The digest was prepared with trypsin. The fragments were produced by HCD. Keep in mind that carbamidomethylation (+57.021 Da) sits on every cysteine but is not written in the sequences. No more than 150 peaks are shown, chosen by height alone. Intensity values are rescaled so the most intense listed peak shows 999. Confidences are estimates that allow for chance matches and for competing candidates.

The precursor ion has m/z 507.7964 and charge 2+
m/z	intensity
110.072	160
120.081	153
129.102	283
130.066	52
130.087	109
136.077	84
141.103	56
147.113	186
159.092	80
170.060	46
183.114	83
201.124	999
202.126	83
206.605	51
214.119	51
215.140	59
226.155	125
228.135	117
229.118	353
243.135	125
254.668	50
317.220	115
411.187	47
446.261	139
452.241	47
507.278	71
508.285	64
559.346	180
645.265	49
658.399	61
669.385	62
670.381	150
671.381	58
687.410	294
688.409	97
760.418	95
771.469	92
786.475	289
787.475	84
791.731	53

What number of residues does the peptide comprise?
It has 9 residues.

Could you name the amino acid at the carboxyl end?
Lysine (K)

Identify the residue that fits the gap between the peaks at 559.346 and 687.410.
The match is glutamine (Q): gap 128.064, residue mass 128.059.

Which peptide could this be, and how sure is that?
DLVQLEGIK
How sure: 0.99

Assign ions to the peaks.
129.102 [y1-H2O], 130.087 [y1-NH3], 147.113 [y1], 201.124 [a2], 202.126 [a2 13C], 215.140 [internal LE-CO], 228.135 [internal VQ], 229.118 [b2], 243.135 [internal LE], 317.220 [y3], 446.261 [y4], 559.346 [y5], 670.381 [y6-NH3], 671.381 [y6-NH3 13C], 687.410 [y6], 688.409 [y6 13C], 786.475 [y7], 787.475 [y7 13C]